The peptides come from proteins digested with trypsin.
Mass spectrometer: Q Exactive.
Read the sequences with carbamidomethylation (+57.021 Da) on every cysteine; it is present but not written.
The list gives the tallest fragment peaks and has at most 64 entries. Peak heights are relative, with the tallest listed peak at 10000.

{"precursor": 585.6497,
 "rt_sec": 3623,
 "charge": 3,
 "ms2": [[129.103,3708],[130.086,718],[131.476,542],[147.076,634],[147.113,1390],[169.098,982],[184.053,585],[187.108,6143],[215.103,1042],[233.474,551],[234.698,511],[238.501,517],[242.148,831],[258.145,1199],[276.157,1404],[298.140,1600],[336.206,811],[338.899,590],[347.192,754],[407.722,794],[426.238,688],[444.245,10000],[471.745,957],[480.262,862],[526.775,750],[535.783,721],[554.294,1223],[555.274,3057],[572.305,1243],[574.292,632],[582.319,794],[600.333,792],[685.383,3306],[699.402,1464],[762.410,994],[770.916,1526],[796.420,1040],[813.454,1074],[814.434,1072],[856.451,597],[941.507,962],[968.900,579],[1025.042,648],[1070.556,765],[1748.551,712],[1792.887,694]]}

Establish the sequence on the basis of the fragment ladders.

Precursor at m/z 585.6497 and 3+, hence neutral mass 1753.927 Da.

With water plus a proton (19.018) as the starting point, the y ladder from the C-terminus reads:
y1 147.113: +128.095 = K
y2 276.157: +129.044 = E
y3 347.192: +71.035 = A
y4 444.245: +97.053 = P
y5 572.305: +128.060 = Q
y6 685.383: +113.078 = L/I
y7 813.454: +128.071 = Q
y8 941.507: +128.053 = Q
Remainder from the last y ion to MH+: 813.43 = a gap of unknown composition

b ions read from the N-terminal end; the starting point is a proton (1.007):
b2 215.103: +214.096 = a gap consistent with D + V
b? 600.333: +385.230 = a gap of unknown composition
b? 699.402: +99.069 = V
b? 814.434: +115.032 = D
b? 1070.556: +256.122 = tentatively Q + Q

Result: <214.096><385.230>VDQQLQPAEK, incomplete where a mass is shown. L is written for L/I.

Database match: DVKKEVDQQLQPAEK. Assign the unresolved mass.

214.096 = DV (calculated 214.095)
385.230 = KKE (calculated 385.233)
Total: 1753.921 Da calculated, 1753.927 Da from the precursor.

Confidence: firm
Peak assignments: 129.103 = y1-H2O, 130.086 = y1-NH3, 147.113 = y1, 169.098 = internal-PA, 187.108 = a2, 215.103 = b2, 258.145 = y2-H2O, 276.157 = y2, 298.140 = internal-PAE, 347.192 = y3, 407.722 = b7 2+, 426.238 = y4-H2O, 444.245 = y4, 471.745 = b8 2+, 526.775 = b9-H2O 2+, 535.783 = b9 2+, 554.294 = y5-H2O, 555.274 = y5-NH3, 572.305 = y5, 582.319 = b5-H2O, 600.333 = b5, 685.383 = y6, 699.402 = b6, 762.410 = y13-NH3 2+, 770.916 = y13 2+, 796.420 = b7-H2O, 813.454 = y7, 814.434 = b7, 941.507 = y8, 1070.556 = b9